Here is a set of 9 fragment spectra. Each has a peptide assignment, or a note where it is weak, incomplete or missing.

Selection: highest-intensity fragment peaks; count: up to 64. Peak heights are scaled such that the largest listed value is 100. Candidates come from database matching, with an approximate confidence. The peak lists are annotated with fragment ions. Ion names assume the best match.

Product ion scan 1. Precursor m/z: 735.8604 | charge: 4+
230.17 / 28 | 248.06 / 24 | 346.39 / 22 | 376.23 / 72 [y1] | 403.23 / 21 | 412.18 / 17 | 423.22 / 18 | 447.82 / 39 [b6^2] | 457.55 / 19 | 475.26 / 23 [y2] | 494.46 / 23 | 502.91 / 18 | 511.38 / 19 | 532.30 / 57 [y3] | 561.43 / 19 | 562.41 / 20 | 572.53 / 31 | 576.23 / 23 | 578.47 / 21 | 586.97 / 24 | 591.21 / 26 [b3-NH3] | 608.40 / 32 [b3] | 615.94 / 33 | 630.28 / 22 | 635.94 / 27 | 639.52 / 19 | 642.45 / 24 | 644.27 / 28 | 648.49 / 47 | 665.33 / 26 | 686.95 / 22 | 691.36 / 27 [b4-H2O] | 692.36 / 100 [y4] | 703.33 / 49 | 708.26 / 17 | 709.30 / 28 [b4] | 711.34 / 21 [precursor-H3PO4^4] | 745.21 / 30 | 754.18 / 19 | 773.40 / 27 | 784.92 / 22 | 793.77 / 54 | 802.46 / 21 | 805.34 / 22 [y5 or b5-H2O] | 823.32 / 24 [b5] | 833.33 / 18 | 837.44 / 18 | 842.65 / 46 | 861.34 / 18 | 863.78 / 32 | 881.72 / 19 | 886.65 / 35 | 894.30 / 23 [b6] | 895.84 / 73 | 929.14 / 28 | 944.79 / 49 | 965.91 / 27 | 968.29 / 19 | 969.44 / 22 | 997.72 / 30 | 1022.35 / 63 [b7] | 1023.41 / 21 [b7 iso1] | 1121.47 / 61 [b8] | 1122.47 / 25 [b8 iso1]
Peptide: (tmt)-TYNTNAQVPDS(ph)AGTATAYLC(cam)GVK(tmt) [40%]; or (tmt)-TYNTNAQVPDSAGTAT(ph)AYLC(cam)GVK(tmt) [30%]; or (tmt)-TYNTNAQVPDSAGT(ph)ATAYLC(cam)GVK(tmt) [25%]

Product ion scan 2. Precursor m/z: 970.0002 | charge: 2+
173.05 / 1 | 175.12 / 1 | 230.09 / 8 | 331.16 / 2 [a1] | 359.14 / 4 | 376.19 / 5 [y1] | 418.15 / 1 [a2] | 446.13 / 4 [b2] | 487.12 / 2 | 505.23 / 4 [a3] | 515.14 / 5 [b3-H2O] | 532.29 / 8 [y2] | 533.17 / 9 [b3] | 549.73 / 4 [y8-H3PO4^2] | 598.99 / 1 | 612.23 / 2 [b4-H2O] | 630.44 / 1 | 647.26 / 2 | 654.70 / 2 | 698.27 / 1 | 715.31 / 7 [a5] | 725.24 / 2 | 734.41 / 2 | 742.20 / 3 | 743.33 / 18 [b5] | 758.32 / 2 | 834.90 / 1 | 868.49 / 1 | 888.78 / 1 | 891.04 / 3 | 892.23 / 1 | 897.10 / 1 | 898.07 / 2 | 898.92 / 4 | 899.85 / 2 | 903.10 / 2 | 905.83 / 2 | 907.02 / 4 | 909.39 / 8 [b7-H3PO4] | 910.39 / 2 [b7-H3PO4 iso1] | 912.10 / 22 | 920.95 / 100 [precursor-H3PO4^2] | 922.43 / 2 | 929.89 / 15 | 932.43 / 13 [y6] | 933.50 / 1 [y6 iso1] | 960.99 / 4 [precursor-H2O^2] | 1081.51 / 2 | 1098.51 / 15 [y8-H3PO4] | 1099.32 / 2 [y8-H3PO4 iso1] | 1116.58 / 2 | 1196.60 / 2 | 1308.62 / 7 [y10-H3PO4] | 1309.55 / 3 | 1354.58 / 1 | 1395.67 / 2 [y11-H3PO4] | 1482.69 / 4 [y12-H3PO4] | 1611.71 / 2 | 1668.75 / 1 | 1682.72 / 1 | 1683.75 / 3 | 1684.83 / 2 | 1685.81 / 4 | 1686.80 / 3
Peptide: (tmt)-ESSPIPS(ph)PTSDRK(tmt) [98%]

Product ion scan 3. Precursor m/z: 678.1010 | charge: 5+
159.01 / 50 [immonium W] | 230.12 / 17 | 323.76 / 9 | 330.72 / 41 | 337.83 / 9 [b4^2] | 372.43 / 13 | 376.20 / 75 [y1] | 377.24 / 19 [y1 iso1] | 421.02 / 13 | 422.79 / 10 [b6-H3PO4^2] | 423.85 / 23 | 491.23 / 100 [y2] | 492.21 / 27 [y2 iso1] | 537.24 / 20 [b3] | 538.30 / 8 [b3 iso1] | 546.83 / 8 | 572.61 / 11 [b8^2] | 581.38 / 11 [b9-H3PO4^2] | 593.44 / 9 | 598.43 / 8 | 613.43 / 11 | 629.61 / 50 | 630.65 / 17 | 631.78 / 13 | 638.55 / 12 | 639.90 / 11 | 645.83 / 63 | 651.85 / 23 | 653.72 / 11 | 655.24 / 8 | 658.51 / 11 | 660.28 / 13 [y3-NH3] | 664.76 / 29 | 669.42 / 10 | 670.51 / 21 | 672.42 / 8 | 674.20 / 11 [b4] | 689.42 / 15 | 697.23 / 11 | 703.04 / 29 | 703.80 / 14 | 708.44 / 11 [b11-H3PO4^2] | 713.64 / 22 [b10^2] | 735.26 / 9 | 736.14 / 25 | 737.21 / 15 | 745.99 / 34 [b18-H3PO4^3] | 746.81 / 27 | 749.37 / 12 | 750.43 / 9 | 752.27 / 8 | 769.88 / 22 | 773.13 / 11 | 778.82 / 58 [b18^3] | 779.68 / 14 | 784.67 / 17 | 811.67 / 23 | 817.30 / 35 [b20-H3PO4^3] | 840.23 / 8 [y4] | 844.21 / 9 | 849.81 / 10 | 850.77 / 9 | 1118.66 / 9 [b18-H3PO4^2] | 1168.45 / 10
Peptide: (tmt)-IGHHS(ph)TSDDS(ph)SAYRSVDEVNYWDK(tmt) [50%]; or (tmt)-IGHHST(ph)SDDS(ph)SAYRSVDEVNYWDK(tmt) [10%]; or (tmt)-IGHHS(ph)TSDDSSAYRS(ph)VDEVNYWDK(tmt) [5%]; or (tmt)-IGHHS(ph)TSDDSS(ph)AYRSVDEVNYWDK(tmt) [5%]; or anything else [30%]

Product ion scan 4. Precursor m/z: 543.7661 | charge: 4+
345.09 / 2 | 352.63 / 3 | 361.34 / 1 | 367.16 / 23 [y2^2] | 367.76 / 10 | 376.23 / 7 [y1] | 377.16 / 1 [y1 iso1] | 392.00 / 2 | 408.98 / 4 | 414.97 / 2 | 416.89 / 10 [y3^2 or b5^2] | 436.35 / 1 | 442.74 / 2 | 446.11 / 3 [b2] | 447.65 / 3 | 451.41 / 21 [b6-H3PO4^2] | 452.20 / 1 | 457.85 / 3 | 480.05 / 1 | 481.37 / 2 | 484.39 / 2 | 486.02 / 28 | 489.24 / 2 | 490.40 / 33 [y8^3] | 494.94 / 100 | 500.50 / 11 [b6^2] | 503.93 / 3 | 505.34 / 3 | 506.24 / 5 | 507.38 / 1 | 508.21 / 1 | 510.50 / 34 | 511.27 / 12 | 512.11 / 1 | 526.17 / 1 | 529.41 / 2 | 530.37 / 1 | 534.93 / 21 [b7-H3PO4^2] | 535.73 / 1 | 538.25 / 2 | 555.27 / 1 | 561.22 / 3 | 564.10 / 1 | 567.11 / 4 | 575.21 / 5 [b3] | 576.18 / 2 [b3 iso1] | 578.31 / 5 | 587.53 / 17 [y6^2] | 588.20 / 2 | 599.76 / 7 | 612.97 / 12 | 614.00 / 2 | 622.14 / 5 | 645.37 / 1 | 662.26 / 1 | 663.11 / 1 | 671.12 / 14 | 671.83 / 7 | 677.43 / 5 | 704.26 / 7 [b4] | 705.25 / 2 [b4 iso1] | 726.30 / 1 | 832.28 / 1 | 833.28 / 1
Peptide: (tmt)-SEEEQS(ph)S(ph)SSVK(tmt)K(tmt) [35%]; or (tmt)-SEEEQSSS(ph)S(ph)VK(tmt)K(tmt) [30%]; or (tmt)-SEEEQS(ph)SS(ph)SVK(tmt)K(tmt) [15%]; or (tmt)-SEEEQSS(ph)SS(ph)VK(tmt)K(tmt) [10%]

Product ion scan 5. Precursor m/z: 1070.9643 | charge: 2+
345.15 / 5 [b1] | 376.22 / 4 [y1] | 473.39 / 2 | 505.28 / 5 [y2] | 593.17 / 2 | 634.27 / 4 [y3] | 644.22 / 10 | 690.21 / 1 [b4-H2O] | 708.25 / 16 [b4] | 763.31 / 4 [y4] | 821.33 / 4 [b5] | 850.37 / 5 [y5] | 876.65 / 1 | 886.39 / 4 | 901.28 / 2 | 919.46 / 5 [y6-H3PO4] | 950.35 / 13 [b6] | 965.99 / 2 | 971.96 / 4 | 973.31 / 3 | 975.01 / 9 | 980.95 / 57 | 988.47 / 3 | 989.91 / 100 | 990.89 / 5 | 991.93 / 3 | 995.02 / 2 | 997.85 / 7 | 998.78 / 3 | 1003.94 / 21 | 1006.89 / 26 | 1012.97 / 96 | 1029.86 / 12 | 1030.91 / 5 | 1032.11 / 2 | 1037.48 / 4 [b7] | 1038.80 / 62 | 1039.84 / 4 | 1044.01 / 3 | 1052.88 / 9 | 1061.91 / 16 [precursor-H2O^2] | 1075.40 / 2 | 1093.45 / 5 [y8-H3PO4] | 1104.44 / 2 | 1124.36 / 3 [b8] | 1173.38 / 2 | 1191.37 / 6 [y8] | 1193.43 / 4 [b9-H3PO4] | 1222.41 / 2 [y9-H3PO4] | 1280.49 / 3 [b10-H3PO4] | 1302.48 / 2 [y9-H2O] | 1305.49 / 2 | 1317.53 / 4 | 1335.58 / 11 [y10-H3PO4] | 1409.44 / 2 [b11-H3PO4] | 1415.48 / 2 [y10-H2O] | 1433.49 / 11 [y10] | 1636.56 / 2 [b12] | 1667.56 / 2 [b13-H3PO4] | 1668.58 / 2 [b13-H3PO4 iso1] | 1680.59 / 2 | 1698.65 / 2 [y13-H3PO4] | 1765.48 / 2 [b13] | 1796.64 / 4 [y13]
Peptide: (tmt)-DTM(ox)DLESSS(ph)SEEEK(tmt) [85%]; or (tmt)-DTM(ox)DLESS(ph)SSEEEK(tmt) [10%]; or (tmt)-DTM(ox)DLESSSS(ph)EEEK(tmt) [5%]

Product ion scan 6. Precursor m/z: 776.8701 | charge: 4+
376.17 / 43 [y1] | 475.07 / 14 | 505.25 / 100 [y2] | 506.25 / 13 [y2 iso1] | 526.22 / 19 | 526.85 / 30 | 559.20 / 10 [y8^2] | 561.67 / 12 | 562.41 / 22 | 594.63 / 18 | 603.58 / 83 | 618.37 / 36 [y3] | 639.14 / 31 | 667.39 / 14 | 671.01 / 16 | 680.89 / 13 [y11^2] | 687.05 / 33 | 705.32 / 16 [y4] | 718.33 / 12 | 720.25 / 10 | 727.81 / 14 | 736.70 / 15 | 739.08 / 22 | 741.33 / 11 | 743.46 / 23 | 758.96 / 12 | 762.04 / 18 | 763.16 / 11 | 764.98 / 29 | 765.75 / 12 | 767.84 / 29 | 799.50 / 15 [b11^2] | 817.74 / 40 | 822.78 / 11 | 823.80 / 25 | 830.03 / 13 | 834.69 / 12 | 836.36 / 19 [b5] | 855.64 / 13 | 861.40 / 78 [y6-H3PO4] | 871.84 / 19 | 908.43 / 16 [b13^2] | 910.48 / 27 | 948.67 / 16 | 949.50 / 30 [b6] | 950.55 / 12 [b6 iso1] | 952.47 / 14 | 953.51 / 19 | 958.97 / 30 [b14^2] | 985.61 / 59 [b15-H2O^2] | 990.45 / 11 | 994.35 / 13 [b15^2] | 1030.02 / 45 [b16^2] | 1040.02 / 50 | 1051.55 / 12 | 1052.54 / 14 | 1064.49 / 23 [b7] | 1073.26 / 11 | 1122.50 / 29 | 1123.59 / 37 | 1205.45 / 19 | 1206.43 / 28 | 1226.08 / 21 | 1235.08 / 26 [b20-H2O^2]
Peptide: (tmt)-LC(cam)YVALDFEQEM(ox)ATAASSS(ph)SLEK(tmt) [40%]; or (tmt)-LC(cam)YVALDFEQEM(ox)ATAASS(ph)SSLEK(tmt) [25%]; or (tmt)-LC(cam)YVALDFEQEM(ox)ATAAS(ph)SSSLEK(tmt) [20%]; or (tmt)-LC(cam)YVALDFEQEM(ox)ATAASSSS(ph)LEK(tmt) [10%]

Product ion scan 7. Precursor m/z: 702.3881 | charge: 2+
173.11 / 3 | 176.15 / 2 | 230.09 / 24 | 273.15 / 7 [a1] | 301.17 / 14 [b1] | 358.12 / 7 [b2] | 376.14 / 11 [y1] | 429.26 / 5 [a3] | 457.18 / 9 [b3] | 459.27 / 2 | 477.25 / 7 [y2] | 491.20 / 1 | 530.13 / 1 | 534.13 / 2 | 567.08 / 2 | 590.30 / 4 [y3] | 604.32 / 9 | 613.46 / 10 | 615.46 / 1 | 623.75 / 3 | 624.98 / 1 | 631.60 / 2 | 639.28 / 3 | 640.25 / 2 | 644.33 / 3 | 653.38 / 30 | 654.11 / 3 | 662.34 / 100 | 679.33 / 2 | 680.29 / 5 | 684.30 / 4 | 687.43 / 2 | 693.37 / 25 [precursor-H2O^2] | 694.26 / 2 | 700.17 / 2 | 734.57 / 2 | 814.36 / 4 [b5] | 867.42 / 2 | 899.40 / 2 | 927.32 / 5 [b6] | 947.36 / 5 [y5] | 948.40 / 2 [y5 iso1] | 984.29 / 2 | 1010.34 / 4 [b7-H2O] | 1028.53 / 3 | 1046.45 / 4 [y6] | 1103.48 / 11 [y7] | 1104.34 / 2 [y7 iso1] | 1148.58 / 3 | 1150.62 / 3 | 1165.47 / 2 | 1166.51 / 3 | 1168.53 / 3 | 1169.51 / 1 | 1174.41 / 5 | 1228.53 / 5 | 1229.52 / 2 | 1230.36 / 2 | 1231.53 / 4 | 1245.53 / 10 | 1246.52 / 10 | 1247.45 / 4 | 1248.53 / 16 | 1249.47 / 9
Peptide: (tmt)-AGVY(ph)NLTK(tmt) [99%]

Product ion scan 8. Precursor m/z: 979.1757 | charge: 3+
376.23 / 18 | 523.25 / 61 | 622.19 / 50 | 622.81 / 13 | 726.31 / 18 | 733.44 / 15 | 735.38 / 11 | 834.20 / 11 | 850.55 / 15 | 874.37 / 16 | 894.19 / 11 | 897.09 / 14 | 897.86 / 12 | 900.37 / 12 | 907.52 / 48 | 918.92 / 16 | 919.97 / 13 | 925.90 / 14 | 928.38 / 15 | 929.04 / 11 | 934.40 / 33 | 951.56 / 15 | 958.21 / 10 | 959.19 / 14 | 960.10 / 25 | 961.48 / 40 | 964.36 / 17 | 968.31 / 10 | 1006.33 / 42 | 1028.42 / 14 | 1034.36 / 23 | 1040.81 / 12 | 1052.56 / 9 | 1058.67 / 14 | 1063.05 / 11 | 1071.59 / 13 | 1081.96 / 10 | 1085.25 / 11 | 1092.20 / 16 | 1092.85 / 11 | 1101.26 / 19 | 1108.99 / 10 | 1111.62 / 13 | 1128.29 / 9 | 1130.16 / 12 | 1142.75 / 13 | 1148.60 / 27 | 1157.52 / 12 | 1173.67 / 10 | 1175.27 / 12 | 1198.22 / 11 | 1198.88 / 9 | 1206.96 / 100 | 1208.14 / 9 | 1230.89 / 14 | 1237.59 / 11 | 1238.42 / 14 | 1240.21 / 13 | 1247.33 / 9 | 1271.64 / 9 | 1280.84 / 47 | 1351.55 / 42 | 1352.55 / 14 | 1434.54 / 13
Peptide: no confident match

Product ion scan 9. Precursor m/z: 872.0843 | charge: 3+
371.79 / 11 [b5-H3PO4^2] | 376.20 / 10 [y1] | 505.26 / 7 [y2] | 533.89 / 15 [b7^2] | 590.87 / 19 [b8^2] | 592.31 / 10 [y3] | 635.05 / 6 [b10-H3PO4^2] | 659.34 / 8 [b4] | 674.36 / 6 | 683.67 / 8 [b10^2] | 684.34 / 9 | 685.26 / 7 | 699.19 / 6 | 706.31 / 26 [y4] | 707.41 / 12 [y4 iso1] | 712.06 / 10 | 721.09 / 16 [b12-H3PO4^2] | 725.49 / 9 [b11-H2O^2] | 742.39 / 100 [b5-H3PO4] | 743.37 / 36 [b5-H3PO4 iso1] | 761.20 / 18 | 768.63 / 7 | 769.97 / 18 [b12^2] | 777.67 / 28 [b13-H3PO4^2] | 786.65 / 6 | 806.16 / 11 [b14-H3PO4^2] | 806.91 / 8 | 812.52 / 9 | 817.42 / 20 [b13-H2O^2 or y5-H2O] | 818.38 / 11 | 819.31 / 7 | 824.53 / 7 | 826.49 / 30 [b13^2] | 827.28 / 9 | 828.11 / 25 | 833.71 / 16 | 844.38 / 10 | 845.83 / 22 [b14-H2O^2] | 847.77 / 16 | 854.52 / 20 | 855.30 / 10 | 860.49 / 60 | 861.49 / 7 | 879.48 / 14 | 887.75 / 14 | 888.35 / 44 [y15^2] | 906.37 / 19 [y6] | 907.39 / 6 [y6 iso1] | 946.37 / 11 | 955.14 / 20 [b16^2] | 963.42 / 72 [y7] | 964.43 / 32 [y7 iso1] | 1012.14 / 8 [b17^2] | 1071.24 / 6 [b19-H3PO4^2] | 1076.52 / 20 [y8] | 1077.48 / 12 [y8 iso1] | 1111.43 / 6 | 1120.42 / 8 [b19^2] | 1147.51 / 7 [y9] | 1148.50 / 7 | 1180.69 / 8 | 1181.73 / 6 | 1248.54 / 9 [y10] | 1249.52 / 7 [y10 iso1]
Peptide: (tmt)-TGRDT(ph)PENGETAIGAENSEK(tmt) [90%]; or (tmt)-T(ph)GRDTPENGETAIGAENSEK(tmt) [5%]

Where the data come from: Derived from Homo sapiens. Lysates reduced, alkylated, methanol/chloroform precipitated, LysC/trypsin digested, TMT10plex labelled, pooled; Fe-NTA phosphopeptide enrichment; nanoLC C18 Orbitrap, SPS-MS3 (HCD) and a second HCD-MS2 ion-trap analysis. Note that the instrument was Orbitrap Fusion. Fragments were measured at unit resolution, so match them within 0.5 m/z.